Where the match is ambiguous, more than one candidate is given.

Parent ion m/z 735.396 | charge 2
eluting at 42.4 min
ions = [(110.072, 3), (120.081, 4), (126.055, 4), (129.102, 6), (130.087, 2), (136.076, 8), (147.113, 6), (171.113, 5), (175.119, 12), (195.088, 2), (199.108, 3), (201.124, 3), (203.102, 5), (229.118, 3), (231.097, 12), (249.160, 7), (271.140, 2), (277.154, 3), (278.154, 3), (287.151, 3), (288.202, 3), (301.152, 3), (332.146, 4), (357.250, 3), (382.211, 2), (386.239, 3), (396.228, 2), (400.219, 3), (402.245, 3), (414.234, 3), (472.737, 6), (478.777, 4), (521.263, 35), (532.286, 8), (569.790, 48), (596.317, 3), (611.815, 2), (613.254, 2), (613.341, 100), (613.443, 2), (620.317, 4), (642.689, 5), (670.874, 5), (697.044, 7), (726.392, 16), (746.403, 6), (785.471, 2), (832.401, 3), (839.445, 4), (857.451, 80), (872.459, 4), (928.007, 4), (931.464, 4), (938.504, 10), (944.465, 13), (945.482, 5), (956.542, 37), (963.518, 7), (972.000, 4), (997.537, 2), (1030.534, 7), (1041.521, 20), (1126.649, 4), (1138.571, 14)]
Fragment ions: y1 = 175.119 | y5 = 613.341 | y8 = 938.504 | y11 2+ = 670.874 | b2 = 229.118 | b4 = 532.286 | b7 = 857.451 | y5-NH3 = 596.317 | b7-H2O = 839.445 | a2 = 201.124 | p-H2O 2+ = 726.392 | F immonium = 120.081
ID: EVFRPIDPQNVR [highly likely]
PTMs: none
Chemical formula: C65H104N20O19
Explained intensity: 41%
Cleavages seen: 5 of 11
Protein's organism: Paracoccus denitrificans
Neutral mass: 1468.777 Da
Residues the ladder does not order: F3-R4, P5-D7, P8-V11
Probable co-eluting peptide: TETPPPLSDDELR [z=2] - b2 = 231.097 | y2 = 288.202 | b3 = 332.146 | y8 = 944.465 | y9 = 1041.521 | y10 = 1138.571

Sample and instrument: The specimen is from Paracoccus denitrificans SD1. For digestion, trypsin was used. MS2 spectra: HCD, acquired on Orbitrap Exploris 480.